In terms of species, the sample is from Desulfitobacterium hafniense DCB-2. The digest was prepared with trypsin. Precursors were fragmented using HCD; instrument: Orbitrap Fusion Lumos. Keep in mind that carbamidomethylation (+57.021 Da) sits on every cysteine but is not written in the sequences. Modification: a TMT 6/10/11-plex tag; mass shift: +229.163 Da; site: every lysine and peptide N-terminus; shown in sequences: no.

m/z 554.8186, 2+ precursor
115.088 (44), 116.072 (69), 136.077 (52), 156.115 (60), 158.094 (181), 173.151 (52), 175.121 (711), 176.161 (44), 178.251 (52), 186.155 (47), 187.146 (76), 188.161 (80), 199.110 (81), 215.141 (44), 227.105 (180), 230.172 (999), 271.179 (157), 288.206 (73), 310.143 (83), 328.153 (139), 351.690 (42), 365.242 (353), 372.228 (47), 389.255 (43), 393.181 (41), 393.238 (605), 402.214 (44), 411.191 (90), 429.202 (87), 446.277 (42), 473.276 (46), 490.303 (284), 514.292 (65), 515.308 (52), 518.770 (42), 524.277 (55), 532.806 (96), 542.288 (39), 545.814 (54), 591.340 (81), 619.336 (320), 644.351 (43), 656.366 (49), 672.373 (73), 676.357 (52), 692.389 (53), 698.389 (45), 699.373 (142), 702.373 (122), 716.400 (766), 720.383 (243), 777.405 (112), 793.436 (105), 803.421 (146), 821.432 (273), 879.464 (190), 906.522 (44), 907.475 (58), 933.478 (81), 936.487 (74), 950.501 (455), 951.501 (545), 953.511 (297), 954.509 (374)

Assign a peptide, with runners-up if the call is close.
YPETTLR
Chance of being right: 99%
Not ruled out: none close

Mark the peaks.
- y1, 175.121
- y2, 288.206
- y3, 389.255
- y4, 490.303
- y6, 716.400
- b1, 393.238
- b3, 619.336
- b4, 720.383
- b5, 821.432
- y1-17, 158.094
- y2-17, 271.179
- y3-17, 372.228
- y4-17, 473.276
- y6-18, 698.389
- y6-17, 699.373
- b4-18, 702.373
- b5-18, 803.421
- a1, 365.242
- a3, 591.340
- a4, 692.389
- a5, 793.436
- parent-18^2, 545.814
- int TL-28, 187.146
- int PE-28, 199.110
- int TL, 215.141
- int PE, 227.105
- int PET-18, 310.143
- int PET, 328.153
- int PETT, 429.202
- int PETTL, 542.288
- Y immonium, 136.077
- tag ion, 230.172